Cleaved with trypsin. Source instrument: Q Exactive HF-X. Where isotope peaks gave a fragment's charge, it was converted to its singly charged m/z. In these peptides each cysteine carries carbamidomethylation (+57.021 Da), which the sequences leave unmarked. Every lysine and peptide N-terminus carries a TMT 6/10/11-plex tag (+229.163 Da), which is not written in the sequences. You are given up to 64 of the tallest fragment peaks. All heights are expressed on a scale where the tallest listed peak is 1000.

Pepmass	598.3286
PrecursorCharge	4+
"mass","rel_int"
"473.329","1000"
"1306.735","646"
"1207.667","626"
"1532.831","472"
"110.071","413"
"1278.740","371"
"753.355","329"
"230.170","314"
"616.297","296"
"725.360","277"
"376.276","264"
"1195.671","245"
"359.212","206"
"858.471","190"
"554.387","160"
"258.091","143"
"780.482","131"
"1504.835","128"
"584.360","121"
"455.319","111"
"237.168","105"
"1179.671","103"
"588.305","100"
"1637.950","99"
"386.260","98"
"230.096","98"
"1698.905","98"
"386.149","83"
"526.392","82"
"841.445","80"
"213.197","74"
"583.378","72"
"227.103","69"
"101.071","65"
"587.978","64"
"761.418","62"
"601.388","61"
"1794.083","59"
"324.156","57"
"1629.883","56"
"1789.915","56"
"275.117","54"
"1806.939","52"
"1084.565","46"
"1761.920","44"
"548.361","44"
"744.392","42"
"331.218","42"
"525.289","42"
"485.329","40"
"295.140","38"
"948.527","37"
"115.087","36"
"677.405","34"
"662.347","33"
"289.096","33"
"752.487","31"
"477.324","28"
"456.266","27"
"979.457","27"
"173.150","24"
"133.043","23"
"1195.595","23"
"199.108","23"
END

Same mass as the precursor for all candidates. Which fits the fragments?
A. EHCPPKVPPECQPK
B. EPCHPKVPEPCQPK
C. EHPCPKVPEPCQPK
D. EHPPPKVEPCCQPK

Chosen: B (EPCHPKVPEPCQPK). Number of matched b and y ions: 13 for A, 17 for B, 15 for C and 8 for D.

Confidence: 0.99
Matched peaks:
473.329: y2
1306.735: b7
1207.667: b6
1532.831: b9
110.071: immonium H
1278.740: a7
753.355: b4
230.170: intact tag
616.297: b3
725.360: a4
376.276: y1
359.212: b1
858.471: y5
554.387: int(PKV)
258.091: int(PC)
780.482: int(PKVPE)
1504.835: a9
584.360: y3-NH3
455.319: y2-H2O
237.168: y2++
1179.671: a6
588.305: a3
1637.950: y10
230.096: int(PC-CO)
386.149: int(PCQ)
841.445: y5-NH3
583.378: y3-H2O
227.103: int(PE)
101.071: immonium Q
761.418: y4
601.388: y3
324.156: int(PEP)
1629.883: b10
1789.915: b11
1084.565: y7
1761.920: a11
744.392: y4-NH3
331.218: a1
948.527: int(PCHPKV)
289.096: int(CQ)
456.266: b2
133.043: immonium C(cam)
199.108: int(PE-CO)